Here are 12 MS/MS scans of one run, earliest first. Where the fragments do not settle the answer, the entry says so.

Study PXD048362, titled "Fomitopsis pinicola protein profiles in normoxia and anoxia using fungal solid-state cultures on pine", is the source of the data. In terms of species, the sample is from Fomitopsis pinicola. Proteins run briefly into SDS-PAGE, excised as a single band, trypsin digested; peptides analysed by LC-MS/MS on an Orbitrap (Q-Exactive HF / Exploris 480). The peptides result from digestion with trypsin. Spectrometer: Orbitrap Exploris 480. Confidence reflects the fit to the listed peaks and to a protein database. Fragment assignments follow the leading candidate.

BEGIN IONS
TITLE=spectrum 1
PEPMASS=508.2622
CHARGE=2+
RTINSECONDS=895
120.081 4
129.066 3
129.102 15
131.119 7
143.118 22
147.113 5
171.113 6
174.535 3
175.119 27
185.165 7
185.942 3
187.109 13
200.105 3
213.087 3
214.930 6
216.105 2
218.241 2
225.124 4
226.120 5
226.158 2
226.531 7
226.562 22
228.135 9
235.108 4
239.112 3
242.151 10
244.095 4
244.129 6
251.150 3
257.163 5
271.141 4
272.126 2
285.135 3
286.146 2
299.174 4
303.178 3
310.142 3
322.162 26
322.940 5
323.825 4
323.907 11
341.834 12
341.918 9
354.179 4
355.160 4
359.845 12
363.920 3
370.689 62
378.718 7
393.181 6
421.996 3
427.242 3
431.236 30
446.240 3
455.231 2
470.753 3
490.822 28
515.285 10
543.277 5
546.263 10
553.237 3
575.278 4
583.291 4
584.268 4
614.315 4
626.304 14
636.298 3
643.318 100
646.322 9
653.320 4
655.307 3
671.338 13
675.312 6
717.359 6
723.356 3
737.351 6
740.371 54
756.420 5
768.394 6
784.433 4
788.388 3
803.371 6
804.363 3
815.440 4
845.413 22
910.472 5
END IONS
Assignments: [(175.119, "y1+"), (446.240, "y4+"), (575.278, "y5+"), (646.322, "y6+"), (717.359, "y7+"), (788.388, "y8+"), (845.413, "y9+"), (171.113, "b2+"), (228.135, "b3+"), (299.174, "b4+"), (286.146, "y2-H2O+"), (143.118, "a2+")]
Top hit: AVGAAAEAAER
Reliability: 90%
PTMs: none | Elemental formula: C41H70N14O16 | From protein: Helicase ATP-binding domain-containing protein (DAEQUDRAFT_356463, A0A165TRC8)

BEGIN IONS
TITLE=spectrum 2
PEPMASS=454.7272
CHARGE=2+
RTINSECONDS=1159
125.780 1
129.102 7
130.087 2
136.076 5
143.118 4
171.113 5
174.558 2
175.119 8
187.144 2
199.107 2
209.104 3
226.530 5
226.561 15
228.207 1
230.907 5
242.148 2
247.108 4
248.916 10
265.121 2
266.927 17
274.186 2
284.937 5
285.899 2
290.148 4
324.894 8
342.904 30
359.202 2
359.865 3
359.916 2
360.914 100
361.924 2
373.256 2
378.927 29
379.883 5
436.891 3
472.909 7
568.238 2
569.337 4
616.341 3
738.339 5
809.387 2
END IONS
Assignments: [(175.119, "y1+"), (290.148, "y2+"), (568.238, "y4+"), (738.339, "y6+"), (809.387, "y7+"), (171.113, "b2+"), (242.148, "b3+"), (143.118, "a2+"), (136.076, "imm(Y)")]
Top hit: VAAVYDDR
Reliability: 90%
PTMs: none | Elemental formula: C39H61N11O14 | From protein: FAD/NAD-binding domain-containing protein (FOMPIDRAFT_97467, S8F070)

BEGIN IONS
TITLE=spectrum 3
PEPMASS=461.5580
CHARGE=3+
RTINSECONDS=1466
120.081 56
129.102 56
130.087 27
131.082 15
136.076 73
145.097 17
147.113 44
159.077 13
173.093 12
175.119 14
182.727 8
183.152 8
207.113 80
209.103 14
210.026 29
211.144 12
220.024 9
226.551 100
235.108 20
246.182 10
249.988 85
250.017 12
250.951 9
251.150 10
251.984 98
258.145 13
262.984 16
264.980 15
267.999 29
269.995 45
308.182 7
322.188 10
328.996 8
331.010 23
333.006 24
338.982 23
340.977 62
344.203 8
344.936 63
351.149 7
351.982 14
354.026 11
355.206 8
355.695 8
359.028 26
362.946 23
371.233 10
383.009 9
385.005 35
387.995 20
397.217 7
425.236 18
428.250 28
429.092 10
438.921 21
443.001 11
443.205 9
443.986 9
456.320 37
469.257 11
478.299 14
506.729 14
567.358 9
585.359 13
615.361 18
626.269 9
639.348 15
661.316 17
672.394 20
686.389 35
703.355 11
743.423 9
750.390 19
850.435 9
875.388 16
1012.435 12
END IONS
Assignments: [(147.113, "y1+"), (875.388, "y7+"), (1012.435, "y8+"), (506.729, "y8++"), (159.077, "b2+"), (258.145, "b3+"), (371.233, "b4+"), (129.102, "y1-H2O+"), (130.087, "y1-NH3+"), (131.082, "a2+"), (136.076, "imm(Y)")]
Top hit: ASVLHSYYGEEK
Reliability: 90%
PTMs: none | Elemental formula: C62H91N15O21 | From protein: Uncharacterized protein (FOMPIDRAFT_97285, S8ECV4)

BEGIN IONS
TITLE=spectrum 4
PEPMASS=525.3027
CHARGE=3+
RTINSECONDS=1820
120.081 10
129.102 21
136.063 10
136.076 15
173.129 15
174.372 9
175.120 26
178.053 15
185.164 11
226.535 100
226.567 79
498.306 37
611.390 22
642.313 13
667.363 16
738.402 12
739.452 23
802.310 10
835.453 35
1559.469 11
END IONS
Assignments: [(175.120, "y1+"), (667.363, "y5+"), (738.402, "y6+"), (835.453, "y7+"), (498.306, "b4+"), (611.390, "b5+"), (739.452, "b6+")]
Top hit: RILDIQPANIHQR
Reliability: 99%
PTMs: none | Elemental formula: C68H116N24O19 | From protein: Fructose-1,6-bisphosphatase (FOMPIDRAFT_1024556, S8E531)

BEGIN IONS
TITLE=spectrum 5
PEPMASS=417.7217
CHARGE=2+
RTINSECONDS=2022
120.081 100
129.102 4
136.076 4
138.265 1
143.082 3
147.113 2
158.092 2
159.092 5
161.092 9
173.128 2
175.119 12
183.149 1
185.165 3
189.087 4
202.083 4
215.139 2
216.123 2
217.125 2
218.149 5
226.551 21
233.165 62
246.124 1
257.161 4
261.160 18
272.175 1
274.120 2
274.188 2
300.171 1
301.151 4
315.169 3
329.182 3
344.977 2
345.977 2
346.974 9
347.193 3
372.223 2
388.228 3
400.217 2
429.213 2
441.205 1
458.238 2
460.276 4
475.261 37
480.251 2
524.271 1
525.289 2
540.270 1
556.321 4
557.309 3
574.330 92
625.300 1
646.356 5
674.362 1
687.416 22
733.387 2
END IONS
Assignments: [(147.113, "y1+"), (218.149, "y2+"), (347.193, "y3+"), (460.276, "y4+"), (646.356, "y5+"), (733.387, "y6+"), (189.087, "b2+"), (129.102, "y1-H2O+"), (329.182, "y3-H2O+"), (315.169, "y5-NH3++"), (161.092, "a2+"), (159.092, "imm(W)")]
Top hit: TSWLEAK
Reliability: 90%
PTMs: none | Elemental formula: C38H59N9O12

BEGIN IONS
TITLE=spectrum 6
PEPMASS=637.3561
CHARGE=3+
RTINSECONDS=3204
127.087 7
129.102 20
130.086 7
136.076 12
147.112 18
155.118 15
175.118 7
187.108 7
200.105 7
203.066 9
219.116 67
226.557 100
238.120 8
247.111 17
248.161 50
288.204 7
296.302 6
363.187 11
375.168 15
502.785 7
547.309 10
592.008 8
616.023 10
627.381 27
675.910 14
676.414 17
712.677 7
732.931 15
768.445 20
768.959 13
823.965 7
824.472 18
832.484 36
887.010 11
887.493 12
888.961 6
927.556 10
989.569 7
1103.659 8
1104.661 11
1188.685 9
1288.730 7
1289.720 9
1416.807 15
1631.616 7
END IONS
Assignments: [(147.112, "y1+"), (248.161, "y2+"), (363.187, "y3+"), (547.309, "y5+"), (927.556, "y9+"), (627.381, "y12++"), (675.910, "y13++"), (732.931, "y14++"), (768.445, "y15++"), (832.484, "y16++"), (247.111, "b2+"), (375.168, "b3+"), (129.102, "y1-H2O+"), (130.086, "y1-NH3+"), (823.965, "y16-NH3++"), (219.116, "a2+"), (616.023, "parent-CH4SO+++"), (200.105, "int. QA"), (676.414, "y13++ iso1")]
Top hit: M(+15.99)VQANPGIRPVAIALDTK
Reliability: 99%
PTMs: oxidation on M1 | Elemental formula: C83H144N24O25S | From protein: Pyruvate kinase (FOMPIDRAFT_87594, S8EID1)

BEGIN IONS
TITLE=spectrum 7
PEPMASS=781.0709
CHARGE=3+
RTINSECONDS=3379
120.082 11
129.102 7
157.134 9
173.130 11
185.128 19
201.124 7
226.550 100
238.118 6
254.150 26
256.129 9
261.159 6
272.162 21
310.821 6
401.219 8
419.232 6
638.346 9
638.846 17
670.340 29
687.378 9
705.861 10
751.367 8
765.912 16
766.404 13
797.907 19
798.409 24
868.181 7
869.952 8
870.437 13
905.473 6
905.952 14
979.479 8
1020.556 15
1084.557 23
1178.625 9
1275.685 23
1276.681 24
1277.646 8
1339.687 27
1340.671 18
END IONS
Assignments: [(751.367, "y6+"), (1084.557, "y9+"), (1339.687, "y12+"), (670.340, "y12++"), (705.861, "y13++"), (797.907, "y15++"), (185.128, "b2+"), (272.162, "b3+"), (687.378, "y6-CH4SO+"), (870.437, "y7-H2O+"), (1020.556, "y9-CH4SO+"), (1178.625, "y11-CH4SO+"), (1275.685, "y12-CH4SO+"), (638.346, "y12-CH4SO++"), (254.150, "b3-H2O+"), (157.134, "a2+"), (238.118, "int. PSA-H2O"), (256.129, "int. PSA"), (120.082, "imm(F)"), (798.409, "y15++ iso1"), (1276.681, "y12-CH4SO+ iso1")]
Top hit: LASIFAGSPSAPGTPVHSIQTM(+15.99)R
Reliability: 90%
PTMs: oxidation on M22 | Elemental formula: C102H165N29O32S

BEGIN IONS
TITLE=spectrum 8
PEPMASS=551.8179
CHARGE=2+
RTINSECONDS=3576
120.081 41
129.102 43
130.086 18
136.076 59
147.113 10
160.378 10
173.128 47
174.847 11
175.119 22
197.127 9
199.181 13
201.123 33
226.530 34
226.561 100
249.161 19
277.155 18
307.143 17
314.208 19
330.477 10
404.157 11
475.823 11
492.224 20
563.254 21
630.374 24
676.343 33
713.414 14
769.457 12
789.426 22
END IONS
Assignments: [(147.113, "y1+"), (307.143, "y2+"), (492.224, "y4+"), (563.254, "y5+"), (676.343, "y6+"), (789.426, "y7+"), (201.123, "b2+"), (314.208, "b3+"), (129.102, "y1-H2O+"), (130.086, "y1-NH3+"), (404.157, "y3-NH3+"), (173.128, "a2+")]
Top hit: SLLLLAANC(+57.02)K
Reliability: 99%
PTMs: carbamidomethylation on C9 | Elemental formula: C48H87N13O14S | From protein: Adenylyl cyclase-associated protein (FOMPIDRAFT_1110430, S8ETS5)

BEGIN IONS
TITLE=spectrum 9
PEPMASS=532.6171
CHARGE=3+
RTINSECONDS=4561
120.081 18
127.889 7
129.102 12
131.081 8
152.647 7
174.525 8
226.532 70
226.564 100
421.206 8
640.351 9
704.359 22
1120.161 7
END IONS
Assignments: [(704.359, "y5+"), (421.206, "y6++"), (131.081, "a2+")]
Top hit: ASLAEVLAHPWM(+15.99)VR
Reliability: 60%

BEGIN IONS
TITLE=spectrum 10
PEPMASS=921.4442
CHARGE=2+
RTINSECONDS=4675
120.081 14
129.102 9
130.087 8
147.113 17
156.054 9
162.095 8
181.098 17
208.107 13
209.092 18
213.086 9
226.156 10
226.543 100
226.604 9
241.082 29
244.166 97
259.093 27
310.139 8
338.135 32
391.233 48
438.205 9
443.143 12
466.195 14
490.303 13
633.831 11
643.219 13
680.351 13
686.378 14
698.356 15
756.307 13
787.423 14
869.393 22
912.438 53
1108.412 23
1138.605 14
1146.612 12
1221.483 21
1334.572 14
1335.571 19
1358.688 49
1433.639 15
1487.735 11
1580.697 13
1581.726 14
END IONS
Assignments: [(147.113, "y1+"), (244.166, "y2+"), (391.233, "y3+"), (490.303, "y4+"), (1146.612, "y10+"), (1358.688, "y12+"), (1487.735, "y13+"), (129.102, "y1-H2O+"), (130.087, "y1-NH3+"), (226.156, "y2-H2O+"), (208.107, "b2-H2O+"), (209.092, "b2-NH3+"), (338.135, "b3-NH3+"), (466.195, "b4-H2O+"), (1108.412, "b10-H2O+"), (1221.483, "b11-H2O+"), (1334.572, "b12-H2O+"), (1335.571, "b12-NH3+"), (1433.639, "b13-H2O+"), (1580.697, "b14-H2O+"), (1581.726, "b14-NH3+"), (912.438, "parent-H2O++"), (213.086, "int. PD"), (241.082, "int. EE-H2O"), (259.093, "int. EE"), (443.143, "int. PDDD"), (643.219, "int. PDDDAE"), (120.081, "imm(F)")]
Top hit: QPEEPDDDAELLVFPK
Reliability: 90%
PTMs: none | Elemental formula: C82H124N18O30 | From protein: Heat shock protein 70 (FOMPIDRAFT_1025113, S8DVH0)

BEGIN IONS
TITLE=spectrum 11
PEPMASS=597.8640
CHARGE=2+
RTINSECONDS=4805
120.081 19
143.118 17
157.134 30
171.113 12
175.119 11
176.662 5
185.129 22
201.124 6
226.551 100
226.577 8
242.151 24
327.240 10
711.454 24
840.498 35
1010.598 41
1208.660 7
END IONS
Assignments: [(175.119, "y1+"), (711.454, "y6+"), (840.498, "y7+"), (1010.598, "y9+"), (185.129, "b2+"), (242.151, "b3+"), (157.134, "a2+"), (143.118, "int. LG-CO"), (171.113, "int. LG")]
Top hit: ALGLELPVNLR
Reliability: 99%
PTMs: none | Elemental formula: C54H95N15O15 | From protein: Peptidase M20 dimerisation domain-containing protein (FOMPIDRAFT_1021435, S8EL29)

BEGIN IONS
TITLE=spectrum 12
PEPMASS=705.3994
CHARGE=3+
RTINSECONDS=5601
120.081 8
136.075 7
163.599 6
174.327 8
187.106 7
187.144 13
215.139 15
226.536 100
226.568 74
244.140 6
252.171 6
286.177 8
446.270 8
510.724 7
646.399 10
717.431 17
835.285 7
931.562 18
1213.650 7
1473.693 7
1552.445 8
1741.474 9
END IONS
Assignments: [(446.270, "y4+"), (646.399, "y6+"), (717.431, "y7+"), (931.562, "y9+"), (215.139, "b2+"), (286.177, "b3+"), (187.144, "a2+")]
Top hit: TLAPGGSGVSSGVITIASLASLR
Reliability: 90%
PTMs: none | Elemental formula: C91H160N26O31 | From protein: NAD-binding protein (FOMPIDRAFT_152453, S8DQE6)